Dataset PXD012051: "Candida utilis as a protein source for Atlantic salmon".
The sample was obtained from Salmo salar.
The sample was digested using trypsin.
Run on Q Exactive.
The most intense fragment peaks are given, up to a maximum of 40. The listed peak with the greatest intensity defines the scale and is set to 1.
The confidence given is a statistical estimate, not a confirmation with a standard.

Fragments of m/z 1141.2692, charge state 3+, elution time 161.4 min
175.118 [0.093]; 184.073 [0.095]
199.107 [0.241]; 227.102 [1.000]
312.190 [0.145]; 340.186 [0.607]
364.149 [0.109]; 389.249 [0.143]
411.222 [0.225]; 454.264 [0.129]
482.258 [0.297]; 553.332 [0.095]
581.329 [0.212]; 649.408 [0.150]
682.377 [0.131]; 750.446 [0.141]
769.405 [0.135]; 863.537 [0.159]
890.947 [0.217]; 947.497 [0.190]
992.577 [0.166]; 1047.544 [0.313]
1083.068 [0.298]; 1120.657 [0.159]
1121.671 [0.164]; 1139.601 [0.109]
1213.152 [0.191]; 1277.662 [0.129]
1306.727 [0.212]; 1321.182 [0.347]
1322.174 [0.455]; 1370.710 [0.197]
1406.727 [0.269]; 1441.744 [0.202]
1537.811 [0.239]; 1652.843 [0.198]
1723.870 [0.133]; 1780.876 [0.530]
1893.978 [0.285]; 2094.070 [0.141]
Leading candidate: VTPEIAAVSEFLASLLGADC(+57.02)AGEKELTFLTLR (confidence 0.99)
Formula: C153H249N37O49S
Mass error: +0.2 ppm
Intensity explained: 85%
Bond coverage: 21 of 31
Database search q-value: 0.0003
Order not shown by the fragments: V1-I5, S14-L15, C20-A21, G22-E23, F28-L29, T30-L31
Annotated peaks: 175.118 [y1]; 199.107 [int TP]; 227.102 [int PE]; 340.186 [int PEI]; 364.149 [int SEF]; 389.249 [y3]; 411.222 [int PEIA]; 482.258 [int PEIAA]; 581.329 [int PEIAAV]; 649.408 [y5]; 682.377 [b7]; 750.446 [y6]; 769.405 [y13++]; 863.537 [y7]; 890.947 [y16++]; 947.497 [y17++]; 992.577 [y8]; 1047.544 [y19++]; 1083.068 [y20++]; 1120.657 [y9]; 1139.601 [y21++]; 1213.152 [y22++]; 1277.662 [y23++]; 1306.727 [y11]; 1321.182 [y24++]; 1370.710 [y25++]; 1441.744 [y27++]; 1537.811 [y13]; 1652.843 [y14]; 1723.870 [y15]; 1780.876 [y16]; 1893.978 [y17]; 2094.070 [y19]